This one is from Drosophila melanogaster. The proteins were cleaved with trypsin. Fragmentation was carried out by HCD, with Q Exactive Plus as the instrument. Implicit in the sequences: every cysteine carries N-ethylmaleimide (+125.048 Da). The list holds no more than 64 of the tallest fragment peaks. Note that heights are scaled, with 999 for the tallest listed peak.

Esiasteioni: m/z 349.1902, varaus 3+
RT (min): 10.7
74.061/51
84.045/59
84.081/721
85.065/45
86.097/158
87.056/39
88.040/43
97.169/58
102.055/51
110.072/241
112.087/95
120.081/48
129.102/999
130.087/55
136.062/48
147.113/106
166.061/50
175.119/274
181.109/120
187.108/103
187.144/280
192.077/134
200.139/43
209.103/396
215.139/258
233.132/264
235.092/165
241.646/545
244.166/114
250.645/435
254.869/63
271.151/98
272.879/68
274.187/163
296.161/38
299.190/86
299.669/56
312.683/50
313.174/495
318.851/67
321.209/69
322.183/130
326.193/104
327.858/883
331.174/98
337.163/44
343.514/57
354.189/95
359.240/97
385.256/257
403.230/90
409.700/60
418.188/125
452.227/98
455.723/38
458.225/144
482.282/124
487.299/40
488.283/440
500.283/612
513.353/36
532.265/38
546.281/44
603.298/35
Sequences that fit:
* RNM[Oxidation]KPEVR	99%
Modifications: oxidation on M3 | Backbone bonds with an ion: 6 of 7 | Protein: Large ribosomal subunit protein eL24 (RpL24, Q9VJY6) | Taxon: Drosophila melanogaster | Residues the ladder does not order: R1-N2
Marked peaks: y1 (175.119); y2 (274.187); y3 (403.230); y4 (500.283); y4^2 (250.645); b2 (271.151); b3 (418.188); b4 (546.281); b3-CH4SO (354.189); b4-CH4SO (482.282); precursor-CH4SO^3 (327.858); precursor-NH3^3 (343.514); Imm-E-H2O (84.045); Imm-K-NH3 (84.081); Imm-N (87.056); Imm-E (102.055); Imm-R-NH3 (112.087)